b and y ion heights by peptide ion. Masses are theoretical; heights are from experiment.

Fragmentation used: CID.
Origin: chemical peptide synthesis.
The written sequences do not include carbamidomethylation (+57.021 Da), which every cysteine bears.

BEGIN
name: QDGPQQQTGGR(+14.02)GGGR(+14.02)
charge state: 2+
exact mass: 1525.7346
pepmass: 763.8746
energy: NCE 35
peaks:
• 360.199|1 y4
• 501.265|1 y10++
• 642.332|100 y13++
• 745.406|2 y8
END

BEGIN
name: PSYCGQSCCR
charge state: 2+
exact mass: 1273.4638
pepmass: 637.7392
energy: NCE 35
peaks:
• 185.092|2 b2
• 335.150|6 y2
• 348.155|7 b3
• 384.150|1 y6++
• 464.165|12 y7++
• 495.180|18 y3
• 508.186|11 b4
• 545.697|35 y8++
• 565.208|6 b5
• 582.212|51 y4
• 589.213|12 y9++
• 693.266|13 b6
• 710.271|16 y5
• 767.292|100 y6
• 780.298|4 b7
• 927.323|65 y7
• 940.329|2 b8
• 1090.386|41 y8
• 1100.359|2 b9
• 1177.418|27 y9
END

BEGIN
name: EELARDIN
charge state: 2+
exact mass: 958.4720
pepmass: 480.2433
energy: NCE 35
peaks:
• 246.145|11 y2
• 259.092|28 b2
• 351.201|61 y6++
• 357.674|11 b6++
• 361.172|17 y3
• 372.177|11 b3
• 414.217|17 b7++
• 415.722|6 y7++
• 517.273|100 y4
• 588.310|83 y5
• 701.394|67 y6
• 714.342|6 b6
• 827.426|72 b7
END

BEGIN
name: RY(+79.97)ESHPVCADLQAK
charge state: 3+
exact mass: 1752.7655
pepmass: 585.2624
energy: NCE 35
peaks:
• 200.573|2 b2++
• 218.150|4 y2
• 308.610|2 b4++
• 323.182|1 y6++
• 346.208|2 y3
• 377.139|13 b5++
• 400.138|2 b2
• 403.197|2 y7++
• 425.666|5 b6++
• 452.731|7 y8++
• 459.293|25 y4
• 475.200|22 b7++
• 501.258|100 y9++
• 529.181|23 b3
• 555.215|15 b8++
• 569.787|7 y10++
• 574.320|4 y5
• 590.734|3 b9++
• 613.303|12 y11++
• 616.213|5 b4
• 645.357|11 y6
• 648.247|47 b10++
• 704.789|10 b11++
• 753.272|79 b5
• 768.819|24 b12++
• 799.339|1 y13++
• 804.337|14 b13++
• 805.387|57 y7
• 904.456|9 y8
• 949.393|3 b7
• 1001.508|22 y9
END

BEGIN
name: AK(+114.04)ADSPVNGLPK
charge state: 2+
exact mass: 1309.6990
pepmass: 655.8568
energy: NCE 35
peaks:
• 244.166|17 y2
• 314.182|22 b2
• 357.250|2 y3
• 385.219|16 b3
• 392.203|2 b7++
• 414.271|7 y4
• 463.751|2 y9++
• 477.736|1 b9++
• 499.269|1 y10++
• 500.246|16 b4
• 528.314|8 y5
• 534.278|2 b10++
• 582.804|2 b11++
• 587.278|12 b5
• 620.338|13 y11++
• 627.382|21 y6
• 724.435|23 y7
• 783.400|6 b7
• 811.467|33 y8
• 897.442|4 b8
• 926.494|43 y9
• 954.464|2 b9
• 997.531|100 y10
• 1067.548|30 b10
• 1164.601|2 b11
END

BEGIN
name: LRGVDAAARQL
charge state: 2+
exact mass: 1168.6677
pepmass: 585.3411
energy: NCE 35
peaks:
• 270.192|7 b2
• 327.214|2 b3
• 342.195|1 b7++
• 416.262|2 y3
• 422.238|1 y8++
• 426.282|4 b4
• 455.764|37 b9++
• 487.299|4 y4
• 519.794|14 b10++
• 528.799|100 y10++
• 541.309|96 b5
• 558.336|9 y5
• 612.346|4 b6
• 629.373|92 y6
• 683.383|9 b7
• 744.400|8 y7
• 754.421|10 b8
• 843.468|3 y8
• 900.490|26 y9
• 910.522|2 b9
END